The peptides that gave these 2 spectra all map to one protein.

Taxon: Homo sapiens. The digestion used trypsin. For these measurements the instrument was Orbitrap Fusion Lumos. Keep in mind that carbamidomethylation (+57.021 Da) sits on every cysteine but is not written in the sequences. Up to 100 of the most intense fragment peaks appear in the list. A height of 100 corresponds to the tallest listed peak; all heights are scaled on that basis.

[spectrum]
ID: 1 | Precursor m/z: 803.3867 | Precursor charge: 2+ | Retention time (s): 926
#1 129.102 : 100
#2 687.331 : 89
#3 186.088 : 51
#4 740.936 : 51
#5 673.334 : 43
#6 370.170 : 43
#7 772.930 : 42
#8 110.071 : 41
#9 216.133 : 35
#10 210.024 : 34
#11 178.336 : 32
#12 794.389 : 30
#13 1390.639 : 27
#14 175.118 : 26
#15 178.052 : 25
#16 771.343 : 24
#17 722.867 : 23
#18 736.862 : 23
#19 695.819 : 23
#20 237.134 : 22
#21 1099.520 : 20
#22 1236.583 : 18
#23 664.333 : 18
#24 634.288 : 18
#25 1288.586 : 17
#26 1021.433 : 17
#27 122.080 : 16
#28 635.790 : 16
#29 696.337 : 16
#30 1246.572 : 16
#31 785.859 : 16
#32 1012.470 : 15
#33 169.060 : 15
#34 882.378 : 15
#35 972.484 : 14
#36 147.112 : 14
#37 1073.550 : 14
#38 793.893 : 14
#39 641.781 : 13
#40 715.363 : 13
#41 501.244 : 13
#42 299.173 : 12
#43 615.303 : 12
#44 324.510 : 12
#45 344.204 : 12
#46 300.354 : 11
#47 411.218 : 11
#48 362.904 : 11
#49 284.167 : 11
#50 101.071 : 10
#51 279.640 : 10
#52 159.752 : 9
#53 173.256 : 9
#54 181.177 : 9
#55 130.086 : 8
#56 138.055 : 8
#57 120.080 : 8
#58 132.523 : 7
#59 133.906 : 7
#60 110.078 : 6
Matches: {"SKGSFSIQHTYHVD": "secure"}
Assigned peaks:
101.071  imm(Q)
110.071  imm(H)
120.080  imm(F)
216.133  b2
370.170  y3
501.244  int TYHV
634.288  y5
687.331  b12(2+)
695.819  y12(2+)
736.862  b13(2+)
771.343  y6
794.389  parent-H2O(2+)
882.378  y7-NH3
972.484  b9
1012.470  y8
1073.550  b10
1099.520  y9
1236.583  b11
1246.572  y10
1390.639  y12

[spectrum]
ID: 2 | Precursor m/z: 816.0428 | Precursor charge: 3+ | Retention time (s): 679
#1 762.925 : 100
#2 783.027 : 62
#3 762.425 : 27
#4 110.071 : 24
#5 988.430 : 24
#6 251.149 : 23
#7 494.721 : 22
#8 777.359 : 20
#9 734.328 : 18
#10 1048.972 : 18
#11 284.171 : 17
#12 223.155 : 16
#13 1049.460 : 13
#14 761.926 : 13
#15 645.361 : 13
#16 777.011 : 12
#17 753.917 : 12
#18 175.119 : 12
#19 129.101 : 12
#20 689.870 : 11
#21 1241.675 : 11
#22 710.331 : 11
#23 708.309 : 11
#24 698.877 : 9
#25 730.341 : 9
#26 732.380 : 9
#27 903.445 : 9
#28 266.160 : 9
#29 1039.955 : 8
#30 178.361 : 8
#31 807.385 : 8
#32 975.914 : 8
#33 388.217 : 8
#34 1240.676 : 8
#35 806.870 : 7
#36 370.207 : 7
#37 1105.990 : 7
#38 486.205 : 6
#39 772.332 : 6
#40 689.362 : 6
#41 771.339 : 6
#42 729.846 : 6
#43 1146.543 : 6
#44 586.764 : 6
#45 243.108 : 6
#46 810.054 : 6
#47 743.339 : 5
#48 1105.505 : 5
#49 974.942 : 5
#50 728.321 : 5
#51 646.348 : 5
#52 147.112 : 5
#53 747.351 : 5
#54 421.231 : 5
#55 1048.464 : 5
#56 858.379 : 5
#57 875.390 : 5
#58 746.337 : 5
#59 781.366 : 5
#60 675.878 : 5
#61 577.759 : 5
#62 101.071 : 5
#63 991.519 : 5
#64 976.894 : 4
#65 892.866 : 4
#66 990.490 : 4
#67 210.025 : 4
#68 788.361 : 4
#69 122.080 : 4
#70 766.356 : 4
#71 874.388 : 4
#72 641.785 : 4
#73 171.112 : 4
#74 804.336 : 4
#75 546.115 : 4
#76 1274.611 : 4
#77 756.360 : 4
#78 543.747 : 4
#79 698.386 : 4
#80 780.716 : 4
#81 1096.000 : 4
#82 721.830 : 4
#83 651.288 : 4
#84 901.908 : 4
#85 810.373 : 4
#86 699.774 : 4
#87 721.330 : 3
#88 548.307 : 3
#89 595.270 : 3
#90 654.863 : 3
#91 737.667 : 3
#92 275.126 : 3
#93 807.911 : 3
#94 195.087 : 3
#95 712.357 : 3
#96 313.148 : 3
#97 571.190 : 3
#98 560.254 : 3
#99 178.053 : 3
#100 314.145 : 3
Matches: {"GGQAHHGTQNPSQDQGNSPSGKGLS": "secure"}
Assigned peaks:
101.071  imm(Q)
110.071  imm(H)
243.108  b3
314.145  b4
370.207  int PSGK
486.205  b10-NH3(2+)
494.721  b10(2+)
548.307  y6
577.759  b12-H2O(2+)
586.764  b12(2+)
641.785  b13-H2O(2+)
645.361  y7
708.309  b14(2+)
721.330  y15-NH3(2+)
721.830  y15-NH3(2+) M+1
728.321  b8-H2O
729.846  y15(2+)
730.341  y15(2+) M+1
732.380  y8
746.337  b8
772.332  b15(2+)
810.054  parent-H2O(3+)
810.373  parent-NH3(3+)
874.388  b9
892.866  b18-NH3(2+)
903.445  y10
988.430  b10
1105.505  b23-H2O(2+)
1105.990  b23-NH3(2+)
1146.543  y12
1274.611  y13

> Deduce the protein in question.
Semenogelin-2 (SEMG2, Q02383).

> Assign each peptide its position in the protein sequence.
SKGSFSIQHTYHVD (59-72), GGQAHHGTQNPSQDQGNSPSGKGLS (132-156).

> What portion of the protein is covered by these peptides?
7% of the protein: 39 of 582 residues.